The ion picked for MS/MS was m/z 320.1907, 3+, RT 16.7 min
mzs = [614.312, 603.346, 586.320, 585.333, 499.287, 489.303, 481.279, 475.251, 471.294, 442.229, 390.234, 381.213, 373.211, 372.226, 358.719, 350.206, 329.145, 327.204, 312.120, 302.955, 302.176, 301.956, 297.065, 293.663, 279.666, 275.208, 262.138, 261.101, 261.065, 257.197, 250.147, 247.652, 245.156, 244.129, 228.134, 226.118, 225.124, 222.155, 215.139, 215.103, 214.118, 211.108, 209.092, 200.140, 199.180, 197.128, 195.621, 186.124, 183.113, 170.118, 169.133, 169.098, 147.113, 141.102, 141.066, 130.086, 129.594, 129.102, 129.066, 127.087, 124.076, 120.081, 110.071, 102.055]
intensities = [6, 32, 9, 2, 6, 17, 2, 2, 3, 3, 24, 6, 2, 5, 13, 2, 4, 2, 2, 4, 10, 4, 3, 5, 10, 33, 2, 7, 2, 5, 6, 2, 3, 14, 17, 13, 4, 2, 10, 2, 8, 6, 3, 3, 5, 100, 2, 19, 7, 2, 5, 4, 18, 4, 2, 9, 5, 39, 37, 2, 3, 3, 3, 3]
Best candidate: EIINVDKK, 99%
Mods: none
Monoisotopic mass: 957.5495 Da
Precursor error: +0.8 ppm
Matched intensity: 45%
Bond coverage: 6 of 7
Protein: Complement C3 (LOC106569365, A0A1S3LZ12)
Protein's organism: Salmo salar
Precursor neutral mass: 957.550 Da
Residues the ladder does not order: E1-I2
Fragment matches:
  147.113 y1
  275.208 y2
  390.234 y3
  195.621 y3++
  489.303 y4
  245.156 y4++
  603.346 y5
  302.176 y5++
  358.719 y6++
  129.102 y1-H2O
  130.086 y1-NH3
  257.197 y2-H2O
  129.594 y2-NH3++
  372.226 y3-H2O
  373.211 y3-NH3
  471.294 y4-H2O
  585.333 y5-H2O
  586.320 y5-NH3
  293.663 y5-NH3++
  350.206 y6-NH3++
  225.124 b2-H2O
  102.055 a1
  215.139 a2
  327.204 INV internal
  329.145 NVD internal
  442.229 INVD internal

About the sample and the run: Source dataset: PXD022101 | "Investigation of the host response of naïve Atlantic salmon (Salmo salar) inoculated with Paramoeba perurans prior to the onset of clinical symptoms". Source species: Salmo salar. Proteolytic enzyme: trypsin. Instrument used: Q Exactive. Fragmentation used: HCD.